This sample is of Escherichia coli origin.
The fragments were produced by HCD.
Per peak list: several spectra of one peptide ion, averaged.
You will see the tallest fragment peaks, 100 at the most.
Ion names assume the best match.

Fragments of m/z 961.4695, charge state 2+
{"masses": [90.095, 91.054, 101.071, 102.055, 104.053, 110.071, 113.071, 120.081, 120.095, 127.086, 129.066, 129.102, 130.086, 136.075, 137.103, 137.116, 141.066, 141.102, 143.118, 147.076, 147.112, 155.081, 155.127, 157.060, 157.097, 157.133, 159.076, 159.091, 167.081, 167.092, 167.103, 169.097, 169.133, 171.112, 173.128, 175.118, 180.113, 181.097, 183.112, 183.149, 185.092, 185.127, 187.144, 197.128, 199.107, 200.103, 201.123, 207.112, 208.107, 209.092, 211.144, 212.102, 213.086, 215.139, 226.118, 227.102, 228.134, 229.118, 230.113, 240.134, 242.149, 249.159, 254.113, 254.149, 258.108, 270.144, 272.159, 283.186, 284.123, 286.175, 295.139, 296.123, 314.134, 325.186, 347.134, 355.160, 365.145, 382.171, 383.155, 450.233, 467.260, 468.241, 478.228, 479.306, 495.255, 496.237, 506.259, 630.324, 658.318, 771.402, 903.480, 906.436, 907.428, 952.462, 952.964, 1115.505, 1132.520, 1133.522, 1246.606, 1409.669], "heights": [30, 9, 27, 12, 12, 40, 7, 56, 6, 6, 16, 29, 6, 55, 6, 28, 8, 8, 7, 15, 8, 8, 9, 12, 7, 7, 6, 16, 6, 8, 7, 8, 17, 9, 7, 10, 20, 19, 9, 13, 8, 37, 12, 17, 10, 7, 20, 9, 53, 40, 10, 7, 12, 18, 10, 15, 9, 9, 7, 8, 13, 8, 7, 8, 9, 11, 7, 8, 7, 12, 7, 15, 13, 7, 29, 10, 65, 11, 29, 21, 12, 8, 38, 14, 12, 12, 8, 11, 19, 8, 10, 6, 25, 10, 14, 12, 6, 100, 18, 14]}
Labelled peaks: 185.13 -> y(1), 272.16 -> y(2), 506.26 -> y(4), 907.43 -> y(7), 1133.52 -> y(9), 1246.61 -> y(10), 1409.67 -> y(11), 226.12 -> b(2), 254.15 -> y(2)-18, 1115.51 -> y(9)-18, 208.11 -> b(2)-18, 209.09 -> b(2)-17, 295.14 -> b(3)-18, 296.12 -> b(3)-17, 382.17 -> b(4)-18, 383.16 -> b(4)-17, 495.26 -> b(5)-18, 496.24 -> b(5)-17, 658.32 -> b(6)-18, 771.40 -> b(7)-18, 101.07 -> a(1), 952.46 -> prec-18^2, 314.13 -> int. PES, 102.06 -> immonium E, 120.08 -> immonium F, 136.08 -> immonium Y, 159.09 -> immonium W, 952.96 -> prec-18^2 isotope
Best candidate: QPSSLYIPESWQSFSR(+10.01)
Confidence in the match: 99%
Mods: a heavy SILAC label on R16 | Formula: C81[13C]6H126N18[15N]4O27 | Intensity explained: 41% | Residues whose order the peaks leave open: Q1-P2, S3-L5, P8-E9, S10-Q12, S13-F14